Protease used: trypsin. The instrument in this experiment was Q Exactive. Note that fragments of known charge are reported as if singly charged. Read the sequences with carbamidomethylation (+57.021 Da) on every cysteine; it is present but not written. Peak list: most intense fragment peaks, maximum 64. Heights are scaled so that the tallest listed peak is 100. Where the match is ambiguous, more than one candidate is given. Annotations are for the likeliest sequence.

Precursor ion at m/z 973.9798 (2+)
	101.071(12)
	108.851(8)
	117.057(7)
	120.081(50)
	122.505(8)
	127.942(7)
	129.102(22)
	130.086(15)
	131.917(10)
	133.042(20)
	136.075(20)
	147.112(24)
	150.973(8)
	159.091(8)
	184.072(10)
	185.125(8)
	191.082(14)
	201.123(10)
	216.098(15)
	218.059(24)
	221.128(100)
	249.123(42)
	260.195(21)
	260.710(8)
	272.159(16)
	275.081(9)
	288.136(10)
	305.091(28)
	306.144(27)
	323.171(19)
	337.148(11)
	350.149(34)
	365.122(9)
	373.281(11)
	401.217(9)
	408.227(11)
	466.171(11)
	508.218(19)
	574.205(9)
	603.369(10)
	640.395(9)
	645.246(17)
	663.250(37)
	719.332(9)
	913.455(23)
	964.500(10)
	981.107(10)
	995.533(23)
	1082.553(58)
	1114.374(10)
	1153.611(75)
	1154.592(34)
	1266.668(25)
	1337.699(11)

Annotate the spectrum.
120.081 immonium F
129.102 y1-H2O
130.086 y1-NH3
133.042 immonium C(cam)
147.112 y1
216.098 GSA internal
218.059 GC internal
221.128 a2
249.123 b2
260.195 y2
272.159 SAI internal
275.081 GCG internal
288.136 b3-H2O
305.091 CGS internal
306.144 b3
373.281 y3
466.171 b4
603.369 y5
663.250 b7-H2O
995.533 y9
1082.553 y10
1153.611 y11

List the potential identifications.
TFGCGSAIASSSFATELLK
ID confidence: 99%

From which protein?
Iron-sulfur cluster assembly protein (DASC09_026050, A0AAV5QL73, Saccharomycopsis crataegensis), residues 104 to 122.